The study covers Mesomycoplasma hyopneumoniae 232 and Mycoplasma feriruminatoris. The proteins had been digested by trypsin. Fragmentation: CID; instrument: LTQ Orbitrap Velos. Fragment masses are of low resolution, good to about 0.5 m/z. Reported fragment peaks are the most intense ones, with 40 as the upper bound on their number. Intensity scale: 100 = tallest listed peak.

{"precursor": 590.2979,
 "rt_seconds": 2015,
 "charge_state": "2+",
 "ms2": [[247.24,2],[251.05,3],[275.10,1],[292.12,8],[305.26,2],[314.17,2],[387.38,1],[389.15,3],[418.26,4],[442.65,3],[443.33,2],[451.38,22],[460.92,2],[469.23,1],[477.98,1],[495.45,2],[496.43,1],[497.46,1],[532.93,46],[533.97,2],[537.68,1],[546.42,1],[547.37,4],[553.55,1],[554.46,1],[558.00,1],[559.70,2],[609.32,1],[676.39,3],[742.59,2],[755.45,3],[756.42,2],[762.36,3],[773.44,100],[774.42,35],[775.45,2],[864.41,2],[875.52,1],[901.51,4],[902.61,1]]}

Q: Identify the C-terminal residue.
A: It is lysine (K).

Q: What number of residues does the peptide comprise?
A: 10 residues.

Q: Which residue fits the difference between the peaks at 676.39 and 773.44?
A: Peak-to-peak difference 97.05; matches proline (P), residue mass 97.05.

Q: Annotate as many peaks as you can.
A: 251.05 -> a2, 389.15 -> b3-H2O, 418.26 -> y4, 451.38 -> y8++, 532.93 -> y9++, 547.37 -> y5, 676.39 -> y6, 755.45 -> y7-H2O, 762.36 -> b6, 773.44 -> y7, 774.42 -> y7 13C, 901.51 -> y8, 902.61 -> y8 13C

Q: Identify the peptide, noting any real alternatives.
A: DYKPEEISAK (high, 99%)